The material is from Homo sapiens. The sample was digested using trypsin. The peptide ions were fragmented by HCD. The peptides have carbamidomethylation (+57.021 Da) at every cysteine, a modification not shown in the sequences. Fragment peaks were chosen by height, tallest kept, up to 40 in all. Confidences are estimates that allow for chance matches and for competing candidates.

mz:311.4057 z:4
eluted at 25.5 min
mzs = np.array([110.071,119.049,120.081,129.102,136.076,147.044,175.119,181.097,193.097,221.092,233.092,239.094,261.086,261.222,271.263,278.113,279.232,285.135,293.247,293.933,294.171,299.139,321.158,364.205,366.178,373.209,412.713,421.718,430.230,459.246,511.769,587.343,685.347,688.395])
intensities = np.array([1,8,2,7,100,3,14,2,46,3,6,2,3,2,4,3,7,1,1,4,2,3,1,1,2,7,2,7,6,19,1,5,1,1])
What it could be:
#1 GYYNGTKFHR: 99%
Precursor mass error: -0.4 ppm; Share of listed intensity explained: 79%; Backbone bonds with an ion: 7 of 9; Measured neutral mass: 1241.594 Da
Fragment assignments:
| m/z | ion |
|---|---|
| 136.076 | Y immonium |
| 193.097 | a2 |
| 459.246 | y3 |
| 175.119 | y1 |
| 373.209 | y6^2+ |
| 421.718 | y7-NH3^2+ |
| 430.230 | y7^2+ |
| 587.343 | y4 |
| 221.092 | b2 |
| 278.113 | internal-YN |
| 120.081 | F immonium |
| 294.171 | y4^2+ |
| 364.205 | y6-H2O^2+ |
| 285.135 | internal-FH |
| 688.395 | y5 |
| 110.071 | H immonium |